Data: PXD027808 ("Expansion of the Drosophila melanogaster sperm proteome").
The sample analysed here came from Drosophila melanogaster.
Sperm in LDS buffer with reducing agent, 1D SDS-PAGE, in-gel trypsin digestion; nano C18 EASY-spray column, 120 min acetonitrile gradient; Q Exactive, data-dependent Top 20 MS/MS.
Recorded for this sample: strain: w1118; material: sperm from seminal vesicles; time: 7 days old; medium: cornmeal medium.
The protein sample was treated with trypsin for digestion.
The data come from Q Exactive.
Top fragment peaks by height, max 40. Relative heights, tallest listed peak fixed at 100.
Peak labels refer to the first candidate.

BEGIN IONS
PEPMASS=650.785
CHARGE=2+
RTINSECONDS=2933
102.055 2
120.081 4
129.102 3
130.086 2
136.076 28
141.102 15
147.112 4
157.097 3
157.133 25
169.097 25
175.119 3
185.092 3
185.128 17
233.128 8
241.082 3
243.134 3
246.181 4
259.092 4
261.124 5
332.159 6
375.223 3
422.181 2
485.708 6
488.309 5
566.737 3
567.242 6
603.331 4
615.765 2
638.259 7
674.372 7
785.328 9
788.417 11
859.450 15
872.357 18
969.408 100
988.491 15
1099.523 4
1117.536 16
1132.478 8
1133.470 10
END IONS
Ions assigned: y(1) +R = 175.119 | y(3) +C[+57.0215]S = 422.181 | y(5) +SE = 638.259 | y(6) +F = 785.328 | y(7) +S = 872.357 | y(8) +P = 969.408 | y(9) +Y = 1132.478 | y(9)^2 = 566.737 | b(2) +AP = 169.097 | b(3) +Y = 332.159 | a(2) = 141.102 | internal-PS-CO = 157.097 | internal-PS = 185.092 | internal-PY-CO = 233.128 | internal-PY = 261.124 | E immonium = 102.055 | F immonium = 120.081 | Y immonium = 136.076
Top candidate: APYPSFSEC[+57.0215]SR
Assignment confidence: confident
Other possibilities: none
PTMs: carbamidomethylation on C9; Molecular formula: C56H81N15O19S; Monoisotopic mass: 1299.5554 Da; Matched intensity: 59%; Backbone bonds with an ion: 7 of 10; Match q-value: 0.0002; Organism: Drosophila melanogaster; Precursor neutral mass: 1299.555 Da; Residues the ladder does not order: A1-P2, S7-E8, C9-S10